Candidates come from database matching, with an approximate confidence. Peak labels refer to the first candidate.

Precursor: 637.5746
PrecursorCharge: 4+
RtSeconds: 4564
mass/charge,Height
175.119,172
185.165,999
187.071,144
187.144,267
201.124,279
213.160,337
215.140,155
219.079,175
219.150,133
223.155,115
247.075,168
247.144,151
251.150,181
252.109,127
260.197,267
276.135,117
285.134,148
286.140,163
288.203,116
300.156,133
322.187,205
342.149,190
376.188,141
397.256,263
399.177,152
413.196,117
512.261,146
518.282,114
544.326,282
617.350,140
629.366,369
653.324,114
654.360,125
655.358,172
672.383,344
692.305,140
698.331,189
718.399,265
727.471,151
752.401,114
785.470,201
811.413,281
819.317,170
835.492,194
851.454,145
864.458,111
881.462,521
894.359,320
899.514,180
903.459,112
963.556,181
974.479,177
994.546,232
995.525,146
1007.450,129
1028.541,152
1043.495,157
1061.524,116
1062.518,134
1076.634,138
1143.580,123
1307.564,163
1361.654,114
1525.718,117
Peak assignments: y2 +IK (260.197), y3 +H (397.256), y4 +F (544.326), y5 +Q (672.383), y6 +L (785.470), y7 +N (899.514), y9 +DE (1143.580), y11 +SM (1361.654), b2 +IV (213.160), y5-NH3 (655.358), a2 (185.165), internal VAD (286.140), internal ADI (300.156), internal DIF (376.188), internal FNH (399.177), internal QFH (413.196), internal IFNH (512.261)
Peptide: IVADIFNHIYSMDENLQFHIK (high, 99%)
Modifications: none | Calculated mass: 2546.2628 Da | Matched intensity: 33% | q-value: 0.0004

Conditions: Proteins were subjected to digestion with trypsin. The experiment used HCD for fragmentation.